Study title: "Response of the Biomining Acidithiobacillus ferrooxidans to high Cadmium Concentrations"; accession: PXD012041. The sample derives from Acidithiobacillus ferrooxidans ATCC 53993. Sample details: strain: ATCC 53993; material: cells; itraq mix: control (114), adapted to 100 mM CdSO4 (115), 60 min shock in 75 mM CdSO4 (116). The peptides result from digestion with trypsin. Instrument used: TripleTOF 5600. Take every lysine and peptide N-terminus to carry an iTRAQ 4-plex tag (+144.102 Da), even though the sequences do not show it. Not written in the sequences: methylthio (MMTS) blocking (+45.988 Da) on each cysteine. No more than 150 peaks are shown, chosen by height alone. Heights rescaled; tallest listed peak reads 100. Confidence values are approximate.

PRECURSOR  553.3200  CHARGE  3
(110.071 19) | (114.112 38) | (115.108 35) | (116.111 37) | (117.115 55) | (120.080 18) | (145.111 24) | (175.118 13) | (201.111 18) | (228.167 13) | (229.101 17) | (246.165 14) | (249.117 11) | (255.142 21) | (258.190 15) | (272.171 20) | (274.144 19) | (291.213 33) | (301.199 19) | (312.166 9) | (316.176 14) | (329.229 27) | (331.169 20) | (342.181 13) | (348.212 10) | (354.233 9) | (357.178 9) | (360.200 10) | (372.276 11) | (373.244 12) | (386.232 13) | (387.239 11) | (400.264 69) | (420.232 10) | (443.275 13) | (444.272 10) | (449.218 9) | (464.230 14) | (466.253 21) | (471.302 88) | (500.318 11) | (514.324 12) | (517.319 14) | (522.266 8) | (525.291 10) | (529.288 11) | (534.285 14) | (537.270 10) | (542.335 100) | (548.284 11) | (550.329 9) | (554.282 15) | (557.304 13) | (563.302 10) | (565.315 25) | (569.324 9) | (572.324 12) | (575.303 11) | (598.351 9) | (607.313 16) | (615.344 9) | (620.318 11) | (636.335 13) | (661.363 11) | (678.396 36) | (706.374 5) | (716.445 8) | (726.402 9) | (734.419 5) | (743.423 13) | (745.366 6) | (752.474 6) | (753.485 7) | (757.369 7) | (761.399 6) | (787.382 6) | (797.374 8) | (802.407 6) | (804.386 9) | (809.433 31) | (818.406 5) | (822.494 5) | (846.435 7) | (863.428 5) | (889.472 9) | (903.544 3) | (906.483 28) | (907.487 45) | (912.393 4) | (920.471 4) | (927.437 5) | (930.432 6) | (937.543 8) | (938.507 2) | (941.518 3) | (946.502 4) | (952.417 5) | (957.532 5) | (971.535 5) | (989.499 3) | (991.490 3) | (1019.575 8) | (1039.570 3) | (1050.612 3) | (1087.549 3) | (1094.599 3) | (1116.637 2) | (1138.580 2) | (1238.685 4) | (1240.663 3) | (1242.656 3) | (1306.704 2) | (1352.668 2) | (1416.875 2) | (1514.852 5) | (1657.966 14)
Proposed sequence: LAAAAPLPMLVGHPR
Match confidence: 99%
Modified residues: only the fixed ones | Molecular formula: C73[13C]3H128N21[15N]O17S | Calculated monoisotopic mass: 1656.9620 Da | Mass error: -14.3 ppm | Cleavages seen: 13 of 14 | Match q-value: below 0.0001 | Organism: Acidithiobacillus ferrooxidans | Neutral mass: 1656.938 Da
Peak labels:
b5 542.335
b4 471.302
b3 400.264
tag reporter 117.115
tag reporter 114.112
tag reporter 116.111
y6 678.396
tag reporter 115.108
y7 809.433
y8 906.483
b2 329.229
y5 565.315
y4 466.253
y2-NH3 255.142
y2 272.171
Imm-H 110.071
b1 258.190
precursor 1657.966
y1 175.118
int LPM 342.181
y5-NH3 548.284
a3 372.276
y6-NH3 661.363
y4-NH3 449.218
y8-NH3 889.472
y9 1019.575
b7 752.474
y10 1116.637